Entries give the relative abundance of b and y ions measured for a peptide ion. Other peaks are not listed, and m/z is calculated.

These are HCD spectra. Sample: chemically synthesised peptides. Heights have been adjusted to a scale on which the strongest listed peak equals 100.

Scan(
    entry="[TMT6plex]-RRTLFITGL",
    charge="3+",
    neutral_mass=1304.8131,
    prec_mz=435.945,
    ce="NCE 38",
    Mz=[132.1019, 189.1234, 271.6898, 290.1711, 322.2137, 378.7557, 452.2899, 508.8320, 559.3558, 587.8665, 756.5042, 903.5726],
    i=[71, 48, 3, 3, 2, 23, 100, 27, 17, 26, 2, 4],
    label=["y1", "y2", "b2++", "y3", "b3++", "b4++", "b5++", "b6++", "b7++", "b8++", "b4", "b5"]
)

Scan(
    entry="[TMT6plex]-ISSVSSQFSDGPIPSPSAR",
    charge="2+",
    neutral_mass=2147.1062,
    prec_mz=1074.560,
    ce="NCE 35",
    Mz=[175.1190, 246.1561, 343.2543, 430.2408, 430.2863, 517.3184, 614.3256, 616.3867, 703.4188, 790.4508, 824.4625, 881.4839, 918.5094, 996.5109, 1083.5430, 1152.6099, 1230.6113, 1267.6367, 1324.6582, 1358.6699, 1421.7109, 1445.7019, 1532.7340, 1534.7950, 1631.8024, 1718.8344, 1805.8665, 1974.0017],
    i=[8, 1, 18, 5, 8, 16, 20, 11, 9, 4, 3, 100, 10, 3, 4, 3, 5, 26, 7, 2, 2, 5, 10, 6, 3, 4, 11, 2],
    label=["y1", "y2", "b1", "y4", "b2", "b3", "y6", "b4", "b5", "b6", "y8", "y9", "b7", "y10", "y11", "b9", "y12", "b10", "b11", "y13", "b12", "y14", "y15", "b13", "y16", "y17", "y18", "b18"]
)

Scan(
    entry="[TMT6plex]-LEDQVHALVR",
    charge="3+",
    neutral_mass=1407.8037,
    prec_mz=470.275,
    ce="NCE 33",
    Mz=[175.1190, 274.1874, 298.1874, 343.2543, 347.7216, 387.2714, 411.7509, 458.3085, 469.2643, 472.2969, 476.2585, 511.7770, 533.7856, 568.3191, 587.3238, 595.3674, 694.4359, 715.3824, 814.4508, 822.4944],
    i=[28, 7, 73, 11, 6, 29, 2, 100, 2, 17, 17, 16, 3, 6, 71, 87, 11, 85, 43, 2],
    label=["y1", "y2", "y5++", "b1", "y6++", "y3", "y7++", "y4", "y8++", "b2", "b6++", "b7++", "y9++", "b8++", "b3", "y5", "y6", "b4", "b5", "y7"]
)

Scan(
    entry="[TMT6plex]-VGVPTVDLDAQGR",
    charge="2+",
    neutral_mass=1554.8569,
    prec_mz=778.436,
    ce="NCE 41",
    Mz=[175.1190, 232.1404, 329.2386, 360.1990, 386.2601, 431.2361, 485.3285, 546.2631, 659.3471, 683.4290, 774.3741, 782.4974, 873.4424, 897.5243, 974.4902, 1071.5430, 1125.6353, 1170.6113, 1227.6328],
    i=[21, 9, 33, 6, 98, 100, 54, 6, 43, 10, 5, 2, 3, 11, 3, 21, 4, 2, 8],
    label=["y1", "y2", "b1", "y3", "b2", "y4", "b3", "y5", "y6", "b5", "y7", "b6", "y8", "b7", "y9", "y10", "b9", "y11", "y12"]
)

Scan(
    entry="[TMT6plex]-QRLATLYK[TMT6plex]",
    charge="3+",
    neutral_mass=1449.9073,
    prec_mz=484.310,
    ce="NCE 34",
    Mz=[257.6686, 270.1732, 314.2106, 349.7292, 358.2288, 376.2757, 400.2530, 456.7950, 469.2996, 514.3299, 538.3267, 539.3391, 627.4139, 652.4232, 698.4510, 753.4708, 799.4988, 824.5079, 912.5828, 937.5920, 1075.6461],
    i=[28, 4, 4, 5, 10, 72, 15, 14, 5, 6, 13, 100, 3, 34, 3, 21, 6, 11, 10, 6, 6],
    label=["b2++", "y2++", "b3++", "b4++", "b1", "y1", "b5++", "b6++", "y6++", "b2", "b7++", "y2", "b3", "y3", "b4", "y4", "b5", "y5", "b6", "y6", "b7"]
)

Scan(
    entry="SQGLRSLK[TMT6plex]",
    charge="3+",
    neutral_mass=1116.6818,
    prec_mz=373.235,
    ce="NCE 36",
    Mz=[216.0979, 273.1194, 366.7501, 376.2757, 423.2921, 451.8029, 489.3598, 515.8322, 576.3918],
    i=[10, 1, 7, 55, 9, 100, 18, 8, 32],
    label=["b2", "b3", "y4++", "y1", "y5++", "y6++", "y2", "y7++", "y3"]
)

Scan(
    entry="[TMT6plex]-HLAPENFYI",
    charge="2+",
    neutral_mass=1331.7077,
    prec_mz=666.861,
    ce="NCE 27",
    Mz=[132.1019, 295.1652, 367.2291, 389.2265, 442.2336, 446.2479, 480.3132, 519.7822, 551.3503, 601.3138, 777.4457, 782.3719, 853.4091, 891.4886, 1038.5570, 1201.6204],
    i=[1, 28, 4, 6, 2, 83, 10, 100, 55, 9, 8, 7, 1, 18, 23, 2],
    label=["y1", "y2", "b1", "b5++", "y3", "b6++", "b2", "b7++", "b3", "b8++", "b5", "y6", "y7", "b6", "b7", "b8"]
)

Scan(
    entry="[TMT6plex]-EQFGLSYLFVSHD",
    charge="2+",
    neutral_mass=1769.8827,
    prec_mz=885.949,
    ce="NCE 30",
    Mz=[271.1037, 358.1357, 359.2128, 457.2041, 487.2714, 604.2725, 634.3398, 691.3613, 804.4453, 819.4299, 891.4774, 1054.5406, 1167.6248, 1314.6931, 1413.7616, 1500.7936],
    i=[98, 100, 13, 22, 13, 17, 9, 23, 38, 9, 28, 35, 38, 26, 16, 10],
    label=["y2", "y3", "b1", "y4", "b2", "y5", "b3", "b4", "b5", "b12++", "b6", "b7", "b8", "b9", "b10", "b11"]
)

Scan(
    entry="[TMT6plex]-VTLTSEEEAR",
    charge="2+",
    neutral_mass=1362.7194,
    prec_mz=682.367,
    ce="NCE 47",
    Mz=[175.1190, 246.1561, 329.2386, 375.1987, 430.2863, 504.2412, 543.3704, 633.2839, 644.4180, 720.3159, 731.4501, 821.3635, 860.4927, 934.4476, 989.5353, 1035.4952, 1118.5779],
    i=[100, 95, 55, 24, 59, 22, 32, 4, 27, 9, 17, 8, 17, 6, 7, 10, 1],
    label=["y1", "y2", "b1", "y3", "b2", "y4", "b3", "y5", "b4", "y6", "b5", "y7", "b6", "y8", "b7", "y9", "b8"]
)